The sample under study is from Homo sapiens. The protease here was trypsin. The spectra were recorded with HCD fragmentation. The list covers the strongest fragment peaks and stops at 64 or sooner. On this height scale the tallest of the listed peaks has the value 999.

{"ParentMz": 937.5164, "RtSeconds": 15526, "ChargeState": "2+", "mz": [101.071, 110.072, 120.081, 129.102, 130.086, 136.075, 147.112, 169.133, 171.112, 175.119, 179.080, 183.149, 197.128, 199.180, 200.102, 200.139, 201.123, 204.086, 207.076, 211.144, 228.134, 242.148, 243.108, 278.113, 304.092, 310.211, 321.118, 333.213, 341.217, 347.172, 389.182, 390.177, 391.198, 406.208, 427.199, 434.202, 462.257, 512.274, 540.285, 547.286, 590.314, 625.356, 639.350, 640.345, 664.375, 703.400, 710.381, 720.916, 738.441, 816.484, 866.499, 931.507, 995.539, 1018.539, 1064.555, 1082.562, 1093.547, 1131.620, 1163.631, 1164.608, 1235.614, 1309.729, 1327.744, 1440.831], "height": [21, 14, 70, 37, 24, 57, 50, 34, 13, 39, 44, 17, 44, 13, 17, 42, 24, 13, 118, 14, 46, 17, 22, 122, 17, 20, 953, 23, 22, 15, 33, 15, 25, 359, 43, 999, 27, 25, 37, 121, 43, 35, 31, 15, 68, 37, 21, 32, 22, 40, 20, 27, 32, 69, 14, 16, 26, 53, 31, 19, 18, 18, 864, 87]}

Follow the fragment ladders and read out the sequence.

The precursor ion (m/z 937.5164, charge 2+) has a neutral mass of 1873.018 Da.

y series | from C-terminus | start H2O + H+ (19.018):
y1 147.112: +128.094 = K
y3 333.213: +186.101 = a gap, perhaps S + V
y4 462.257: +129.044 = E
y5 590.314: +128.057 = Q
y6 703.400: +113.086 = L/I
y7 816.484: +113.084 = L/I
y8 931.507: +115.023 = D
y9 1018.539: +87.032 = S
y10 1131.620: +113.081 = L/I
y12 1327.744: +196.124 = a gap, perhaps P + V
y13 1440.831: +113.087 = L/I
How far from the last y ion to MH+? 433.19 = a stretch that the mass alone does not identify

b series, N-terminal end first, starting from the mass of a proton (1.007):
b1 207.076: +206.069 = Y with the terminal +43.01
b2 321.118: +114.042 = N
b3 434.202: +113.084 = L/I
b4 547.286: +113.084 = L/I

That gives [Carbamyl]-YNLL{196.124}LSDLLQE{186.101}K; these steps do not settle the rest. L is written for L/I.

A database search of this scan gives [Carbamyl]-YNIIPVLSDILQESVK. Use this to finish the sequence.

196.124 = PV (calculated 196.121)
186.101 = SV (calculated 186.100)
The peptide's calculated mass is 1873.020 Da.

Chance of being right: 0.99
Fragment assignments: 147.11 y1, 333.21 y3, 462.26 y4, 590.31 y5, 703.40 y6, 816.48 y7, 931.51 y8, 1018.54 y9, 1131.62 y10, 1327.74 y12, 664.38 y12(2+), 1440.83 y13, 720.92 y13(2+), 207.08 b1, 321.12 b2, 434.20 b3, 547.29 b4, 129.10 y1-H2O, 130.09 y1-NH3, 1309.73 y12-H2O, 304.09 b2-NH3, 179.08 a1, 406.21 a3, 169.13 internal-PV-CO, 183.15 internal-IP-CO, 197.13 internal-PV, 200.14 internal-NI-CO, 201.12 internal-LS, 211.14 internal-IP, 228.13 internal-NI, 242.15 internal-LQ, 310.21 internal-IPV, 341.22 internal-NII, 512.27 internal-PVLSD, 625.36 internal-PVLSDI, 101.07 immonium Q, 136.08 immonium Y